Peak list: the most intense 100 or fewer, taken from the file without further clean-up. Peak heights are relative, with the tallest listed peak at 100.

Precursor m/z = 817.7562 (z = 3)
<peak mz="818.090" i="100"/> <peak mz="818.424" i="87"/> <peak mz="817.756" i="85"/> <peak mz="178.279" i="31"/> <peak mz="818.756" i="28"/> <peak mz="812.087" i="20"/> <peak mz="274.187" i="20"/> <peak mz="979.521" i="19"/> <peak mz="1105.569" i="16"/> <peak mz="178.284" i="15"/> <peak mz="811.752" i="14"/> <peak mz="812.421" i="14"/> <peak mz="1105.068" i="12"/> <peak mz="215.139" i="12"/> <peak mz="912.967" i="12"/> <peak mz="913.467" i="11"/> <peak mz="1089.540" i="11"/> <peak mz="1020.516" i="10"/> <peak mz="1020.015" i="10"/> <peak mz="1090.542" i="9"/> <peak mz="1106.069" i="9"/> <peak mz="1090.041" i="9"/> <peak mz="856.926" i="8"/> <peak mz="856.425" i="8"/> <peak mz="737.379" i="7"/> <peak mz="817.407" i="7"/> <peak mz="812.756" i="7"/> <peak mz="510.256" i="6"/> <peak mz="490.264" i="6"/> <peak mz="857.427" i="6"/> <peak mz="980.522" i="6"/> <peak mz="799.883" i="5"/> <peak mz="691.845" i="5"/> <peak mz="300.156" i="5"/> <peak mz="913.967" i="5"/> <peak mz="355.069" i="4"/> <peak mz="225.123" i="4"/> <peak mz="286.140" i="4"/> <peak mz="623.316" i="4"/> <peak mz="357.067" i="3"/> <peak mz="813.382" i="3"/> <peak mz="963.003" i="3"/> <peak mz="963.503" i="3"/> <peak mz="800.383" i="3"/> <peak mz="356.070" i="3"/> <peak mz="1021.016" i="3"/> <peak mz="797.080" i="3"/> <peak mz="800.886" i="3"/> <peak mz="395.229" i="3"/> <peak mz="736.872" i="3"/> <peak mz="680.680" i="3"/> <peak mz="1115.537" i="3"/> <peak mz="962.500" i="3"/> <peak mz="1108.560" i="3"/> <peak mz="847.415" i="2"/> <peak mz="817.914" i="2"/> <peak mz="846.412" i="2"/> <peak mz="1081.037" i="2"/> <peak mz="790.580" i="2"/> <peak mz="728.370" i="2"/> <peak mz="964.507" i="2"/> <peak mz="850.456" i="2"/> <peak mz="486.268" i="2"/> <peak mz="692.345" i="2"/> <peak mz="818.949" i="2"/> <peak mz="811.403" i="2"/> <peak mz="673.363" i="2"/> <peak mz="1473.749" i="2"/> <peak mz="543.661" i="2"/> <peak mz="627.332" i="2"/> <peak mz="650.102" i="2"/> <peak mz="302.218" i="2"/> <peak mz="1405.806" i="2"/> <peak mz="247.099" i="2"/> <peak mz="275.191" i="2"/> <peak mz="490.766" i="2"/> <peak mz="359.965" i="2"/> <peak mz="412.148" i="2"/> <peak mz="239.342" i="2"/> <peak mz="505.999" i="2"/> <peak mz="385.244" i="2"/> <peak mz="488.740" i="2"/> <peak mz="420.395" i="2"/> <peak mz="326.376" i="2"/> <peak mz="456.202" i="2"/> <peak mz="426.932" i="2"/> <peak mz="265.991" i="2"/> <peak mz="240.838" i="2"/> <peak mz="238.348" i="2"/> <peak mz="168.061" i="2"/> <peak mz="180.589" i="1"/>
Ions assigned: 274.19 [y2 +VR], 486.27 [y4 +PD], 979.52 [y9], 490.26 [y9 2+], 1108.56 [y10 +E], 623.32 [y11 2+ +H], 691.85 [y12 2+ +H], 799.88 [y14 2+ +TD], 856.43 [y15 2+ +I], 912.97 [y16 2+ +I], 962.50 [y17 2+ +V], 1020.02 [y18 2+ +D], 1105.07 [y20 2+ +GL], 300.16 [b3 +ELG], 627.33 [b6 +LDV], 736.87 [b13 2+], 1089.54 [b20 2+], 847.42 [y15-H2O 2+], 225.12 [b2-H2O], 395.23 [b4-H2O], 510.26 [b5-H2O], 215.14 [a2], 811.75 [parent-H2O 3+], 817.76 [parent 3+], 286.14 [GLD internal], 275.19 [y2 M+1], 490.77 [y9 2+ M+1], 692.35 [y12 2+ M+1], 800.38 [y14 2+ M+1], 800.89 [y14 2+ M+2], 812.09 [parent-H2O 3+ M+1], 812.42 [parent-H2O 3+ M+2], 812.76 [parent-H2O 3+ M+3], 818.09 [parent 3+ M+1], 818.42 [parent 3+ M+2], 818.76 [parent 3+ M+3], 856.93 [y15 2+ M+1], 857.43 [y15 2+ M+2], 913.47 [y16 2+ M+1], 913.97 [y16 2+ M+2], 963.00 [y17 2+ M+1], 963.50 [y17 2+ M+2], 980.52 [y9 M+1], 1020.52 [y18 2+ M+1], 1021.02 [y18 2+ M+2], 1090.04 [b20 2+ M+1], 1090.54 [b20 2+ M+2], 1105.57 [y20 2+ M+1], 1106.07 [y20 2+ M+2]
Proposed peptide: ELGLDVIITDHHEPGPELPDVR [firm, 99%]
Mods: none | Calculated mass: 2450.2442 Da | Protein match: Single-stranded-DNA-specific exonuclease RecJ (recJ, O32044) | Species: Bacillus subtilis | Neutral mass: 2450.247 Da

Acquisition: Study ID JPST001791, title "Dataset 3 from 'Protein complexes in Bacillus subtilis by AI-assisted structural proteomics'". Organism of origin: Bacillus subtilis subsp. subtilis str. 168. Conditions of this sample: strain: 168; material: cells, soluble proteome; treatment: in-cell crosslinking with DSSO; extract: crosslinked peptides enriched by cation exchange and size exclusion chromatography. Enzyme: trypsin. Analysis was carried out on Orbitrap Fusion Lumos.